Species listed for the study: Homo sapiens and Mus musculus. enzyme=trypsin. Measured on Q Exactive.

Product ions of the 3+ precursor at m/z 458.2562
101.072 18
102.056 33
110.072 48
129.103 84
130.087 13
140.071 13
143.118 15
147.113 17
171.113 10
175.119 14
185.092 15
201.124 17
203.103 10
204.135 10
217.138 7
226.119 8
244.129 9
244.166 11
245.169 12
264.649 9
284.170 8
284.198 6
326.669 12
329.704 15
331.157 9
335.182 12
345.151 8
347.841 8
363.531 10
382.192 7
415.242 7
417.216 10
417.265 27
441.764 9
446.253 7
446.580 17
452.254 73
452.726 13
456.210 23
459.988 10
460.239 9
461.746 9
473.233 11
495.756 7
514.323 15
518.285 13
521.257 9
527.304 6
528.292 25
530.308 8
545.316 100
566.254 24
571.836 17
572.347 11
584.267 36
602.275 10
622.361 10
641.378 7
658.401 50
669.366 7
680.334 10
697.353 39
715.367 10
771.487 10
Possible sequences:
#1 ETDKQILQNRK, very strong, 99%
Mods: none; Calculated monoisotopic mass: 1371.7470 Da; Error: -0.2 ppm; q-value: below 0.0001; Neutral mass: 1371.747 Da; Stretches of unproven order: K4-Q5, Q8-R10
Matched peaks: 101.072 (immonium Q); 102.056 (a1); 129.103 (y1-H2O); 130.087 (y1-NH3); 147.113 (y1); 203.103 (a2); 244.129 (internal DK); 264.649 (y4-NH3^2); 329.704 (y5^2); 415.242 (y10^3); 441.764 (y7-NH3^2); 452.254 (parent-H2O^3); 456.210 (b4-H2O); 473.233 (internal TDKQ); 514.323 (y8^2); 527.304 (y4-H2O); 528.292 (y4-NH3); 545.316 (y4); 571.836 (y9^2); 584.267 (b5-H2O); 602.275 (b5); 622.361 (y10^2); 641.378 (y5-NH3); 658.401 (y5); 697.353 (b6-H2O); 715.367 (b6); 771.487 (y6)